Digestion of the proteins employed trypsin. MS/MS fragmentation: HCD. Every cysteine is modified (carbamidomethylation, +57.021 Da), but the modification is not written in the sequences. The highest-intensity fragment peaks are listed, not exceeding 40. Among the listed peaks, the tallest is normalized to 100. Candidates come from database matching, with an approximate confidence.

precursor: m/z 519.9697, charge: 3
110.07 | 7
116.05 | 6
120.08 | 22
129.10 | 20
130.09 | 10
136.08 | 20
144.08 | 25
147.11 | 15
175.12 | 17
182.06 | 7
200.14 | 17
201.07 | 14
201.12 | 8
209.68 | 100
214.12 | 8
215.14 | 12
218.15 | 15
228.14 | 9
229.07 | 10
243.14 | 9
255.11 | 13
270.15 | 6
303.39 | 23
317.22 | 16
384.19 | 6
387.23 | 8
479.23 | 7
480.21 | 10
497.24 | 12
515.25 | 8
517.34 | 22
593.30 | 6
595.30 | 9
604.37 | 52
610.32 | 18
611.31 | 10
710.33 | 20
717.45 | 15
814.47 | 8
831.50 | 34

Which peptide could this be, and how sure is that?
LENGTIVNLSSIVAK 99%

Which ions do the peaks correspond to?
y1 +K: 147.11
y2 +A: 218.15
y3 +V: 317.22
y5 +SI: 517.34
y6 +S: 604.37
y7 +L: 717.45
y8 +N: 831.50
b2 +LE: 243.14
b5 +NGT: 515.25
y1-18: 129.10
y1-17: 130.09
y2-18: 200.14
y2-17: 201.12
y8-17: 814.47
b5-18: 497.24
b6-18: 610.32
b6-17: 611.31
a2: 215.14
internal VN: 214.12
internal NL: 228.14
internal SSIV: 387.23

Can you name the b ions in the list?
b2 and b5.